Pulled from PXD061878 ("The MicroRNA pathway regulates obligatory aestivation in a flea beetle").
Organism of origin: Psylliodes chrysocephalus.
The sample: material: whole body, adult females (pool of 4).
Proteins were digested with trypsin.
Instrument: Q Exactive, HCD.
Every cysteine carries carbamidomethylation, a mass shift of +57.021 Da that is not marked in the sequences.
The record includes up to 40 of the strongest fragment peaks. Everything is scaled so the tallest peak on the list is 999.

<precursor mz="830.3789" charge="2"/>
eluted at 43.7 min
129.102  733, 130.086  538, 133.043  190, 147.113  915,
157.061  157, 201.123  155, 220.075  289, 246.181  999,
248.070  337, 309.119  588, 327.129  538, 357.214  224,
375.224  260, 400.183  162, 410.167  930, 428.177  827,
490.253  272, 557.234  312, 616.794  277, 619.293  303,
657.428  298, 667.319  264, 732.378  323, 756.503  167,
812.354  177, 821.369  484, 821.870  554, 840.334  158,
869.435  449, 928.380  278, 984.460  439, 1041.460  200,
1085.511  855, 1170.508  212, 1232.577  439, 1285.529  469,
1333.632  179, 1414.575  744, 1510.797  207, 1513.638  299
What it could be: {"[Gln->pyro-Glu]-QSQTFTDHLEDEVK": 0.99}
Precursor error: +0.5 ppm | Source protein: MICOS complex subunit MIC60 (PSYICH_LOCUS14393, A0A9P0D8Y2) | Observed mass: 1658.743 Da | Order not shown by the fragments: Q1-Q3
Peak identities: y2 246.181; b4-H2O 410.167; y1 147.113; y9 1085.511; b4 428.177; b12 1414.575; y1-H2O 129.102; b3-H2O 309.119; precursor-NH3 2+ 821.870; y1-NH3 130.086; b3 327.129; precursor-H2O 2+ 821.369; b11 1285.529; y7 869.435; y8 984.460; y10 1232.577; y6 732.378; b5-H2O 557.234; y5 619.293; b13 1513.638; b8 928.380; y10 2+ 616.794; y4 490.253; y11 2+ 667.319; y3 375.224; y3-H2O 357.214; b10 1170.508; b9 1041.460; y11 1333.632; a4 400.183